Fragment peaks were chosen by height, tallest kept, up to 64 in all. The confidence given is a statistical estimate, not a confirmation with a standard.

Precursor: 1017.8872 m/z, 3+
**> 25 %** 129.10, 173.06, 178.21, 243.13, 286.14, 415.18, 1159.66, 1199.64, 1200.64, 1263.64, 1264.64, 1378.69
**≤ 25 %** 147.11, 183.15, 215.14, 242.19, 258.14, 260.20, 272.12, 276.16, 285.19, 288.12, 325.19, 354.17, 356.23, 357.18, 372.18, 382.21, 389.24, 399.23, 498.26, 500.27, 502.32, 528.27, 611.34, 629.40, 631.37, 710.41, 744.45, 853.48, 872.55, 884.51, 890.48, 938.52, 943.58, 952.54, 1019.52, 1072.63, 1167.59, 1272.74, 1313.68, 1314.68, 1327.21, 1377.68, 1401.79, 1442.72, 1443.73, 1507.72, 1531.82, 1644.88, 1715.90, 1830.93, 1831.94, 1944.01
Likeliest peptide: [Acetyl]-IKN[Deamidated]PITGEIVLDANEEISEAKIELLEK (0.98)
Chemical formula: C135H227N31O48 | Mass error: +4.0 ppm | Share of listed intensity explained: 37% | Residues the ladder does not order: I1-N3, P4-T6, G7-V10, N14-E15
Peak labels:
  147.11 y(1)
  276.16 y(2)
  389.24 y(3)
  502.32 y(4)
  631.37 y(5)
  744.45 y(6)
  872.55 y(7)
  943.58 y(8)
  1072.63 y(9)
  1159.66 y(10)
  1272.74 y(11)
  1401.79 y(12)
  1644.88 y(14)
  1715.90 y(15)
  1830.93 y(16)
  1944.01 y(17)
  1327.21 y(24)^2+
  710.41 b(6)
  129.10 y(1)-H2O
  258.14 y(2)-H2O
  288.12 int. TGE
  354.17 int. EEI-H2O
  372.18 int. EEI
  498.26 int. PITGE
  611.34 int. PITGEI
  1831.94 y(16) 13C

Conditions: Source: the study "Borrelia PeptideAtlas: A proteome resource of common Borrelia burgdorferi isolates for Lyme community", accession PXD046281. The origin of the sample is Borreliella burgdorferi. Conditions of this sample: run type: fraction series; strain: B31-5A4; extract: total proteome, high pH reversed-phase fractionation; fraction: fraction 3.